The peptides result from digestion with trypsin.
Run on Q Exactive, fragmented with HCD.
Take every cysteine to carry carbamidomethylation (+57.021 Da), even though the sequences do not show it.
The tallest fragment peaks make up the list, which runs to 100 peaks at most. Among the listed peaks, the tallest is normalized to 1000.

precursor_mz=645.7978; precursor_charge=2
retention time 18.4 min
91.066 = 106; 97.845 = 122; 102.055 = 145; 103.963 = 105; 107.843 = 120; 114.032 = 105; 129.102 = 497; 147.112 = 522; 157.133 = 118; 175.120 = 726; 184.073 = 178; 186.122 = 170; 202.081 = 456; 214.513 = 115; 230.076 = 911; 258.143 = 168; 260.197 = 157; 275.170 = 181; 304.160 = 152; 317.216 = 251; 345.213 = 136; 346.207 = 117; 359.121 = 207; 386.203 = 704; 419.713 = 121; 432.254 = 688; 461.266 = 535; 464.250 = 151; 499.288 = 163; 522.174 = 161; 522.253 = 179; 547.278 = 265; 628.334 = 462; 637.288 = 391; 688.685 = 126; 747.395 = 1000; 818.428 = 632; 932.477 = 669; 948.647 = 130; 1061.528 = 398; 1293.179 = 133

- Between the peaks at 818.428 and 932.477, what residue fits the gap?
  The interval measures 114.049 and matches asparagine (N), residue mass 114.043.

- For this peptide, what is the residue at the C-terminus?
  Residue: arginine (R).

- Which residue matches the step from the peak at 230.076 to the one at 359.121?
  The gap amounts to 129.045; the matching residue is glutamate (E) at residue mass 129.043.

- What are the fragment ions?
  y1 (175.120); y2 (304.160); y3 (432.254); y4 (547.278); y6 (747.395); y7 (818.428); y8 (932.477); y9 (1061.528); b2 (230.076); b3 (359.121); y9-H2O²⁺ (522.253); a2 (202.081); precursor-NH3²⁺ (637.288); internal-KE (258.143); internal-NASL (386.203); imm(E) (102.055)

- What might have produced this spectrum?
  NDENASLDKER
Confidence: secure
Other contenders: none close

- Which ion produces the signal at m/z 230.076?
  For m/z 230.076, the assignment is b2: the first 2 residues (ND), charge 1+.

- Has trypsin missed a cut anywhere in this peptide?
  The sequence shows 1: after K9.

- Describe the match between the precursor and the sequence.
  Calculation gives m/z 645.7997, hence an error of -2.9 ppm.